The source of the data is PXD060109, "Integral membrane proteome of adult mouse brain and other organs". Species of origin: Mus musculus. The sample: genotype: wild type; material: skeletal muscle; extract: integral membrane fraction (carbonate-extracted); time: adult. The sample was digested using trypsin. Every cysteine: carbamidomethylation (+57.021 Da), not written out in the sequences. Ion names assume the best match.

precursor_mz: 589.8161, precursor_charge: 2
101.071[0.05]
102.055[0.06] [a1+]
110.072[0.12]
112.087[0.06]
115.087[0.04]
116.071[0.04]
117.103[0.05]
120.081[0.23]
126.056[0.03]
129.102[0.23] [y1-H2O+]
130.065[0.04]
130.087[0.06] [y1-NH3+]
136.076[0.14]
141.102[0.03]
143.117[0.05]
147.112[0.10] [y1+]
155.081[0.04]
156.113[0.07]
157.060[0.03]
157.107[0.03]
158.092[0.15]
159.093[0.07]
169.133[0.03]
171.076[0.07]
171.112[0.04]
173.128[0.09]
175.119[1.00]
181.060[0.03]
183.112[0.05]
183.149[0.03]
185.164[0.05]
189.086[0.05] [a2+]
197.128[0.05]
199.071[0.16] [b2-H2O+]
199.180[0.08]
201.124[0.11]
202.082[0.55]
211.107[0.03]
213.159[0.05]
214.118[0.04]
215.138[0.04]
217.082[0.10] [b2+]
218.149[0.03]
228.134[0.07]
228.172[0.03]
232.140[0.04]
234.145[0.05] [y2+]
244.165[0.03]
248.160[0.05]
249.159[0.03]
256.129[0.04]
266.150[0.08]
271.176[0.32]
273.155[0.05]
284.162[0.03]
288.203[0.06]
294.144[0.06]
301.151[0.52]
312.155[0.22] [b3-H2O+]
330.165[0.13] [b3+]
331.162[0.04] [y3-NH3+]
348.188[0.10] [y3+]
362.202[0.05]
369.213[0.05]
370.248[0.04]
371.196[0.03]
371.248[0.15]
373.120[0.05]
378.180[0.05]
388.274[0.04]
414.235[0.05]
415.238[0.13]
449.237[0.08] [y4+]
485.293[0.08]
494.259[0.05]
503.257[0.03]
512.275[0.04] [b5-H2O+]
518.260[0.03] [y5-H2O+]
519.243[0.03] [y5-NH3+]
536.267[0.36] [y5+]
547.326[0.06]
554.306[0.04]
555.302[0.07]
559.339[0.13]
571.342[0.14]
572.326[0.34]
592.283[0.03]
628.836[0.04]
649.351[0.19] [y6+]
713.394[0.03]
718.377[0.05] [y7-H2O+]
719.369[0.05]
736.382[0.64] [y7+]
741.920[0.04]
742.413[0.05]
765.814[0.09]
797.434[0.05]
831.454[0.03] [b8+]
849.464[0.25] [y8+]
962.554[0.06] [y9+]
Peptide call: ESLLSISTNSK (prob. 0.99)
Modified residues: none; Chemical formula: C49H87N13O20; Calculated monoisotopic mass: 1177.6190 Da; Precursor mass error: -1.2 ppm; Intensity explained: 30%; Protein match: Protein phosphatase 1 regulatory subunit 3A (Ppp1r3a, Q99MR9); Location: 1032-1042; Organism: Mus musculus; Neutral mass: 1177.618 Da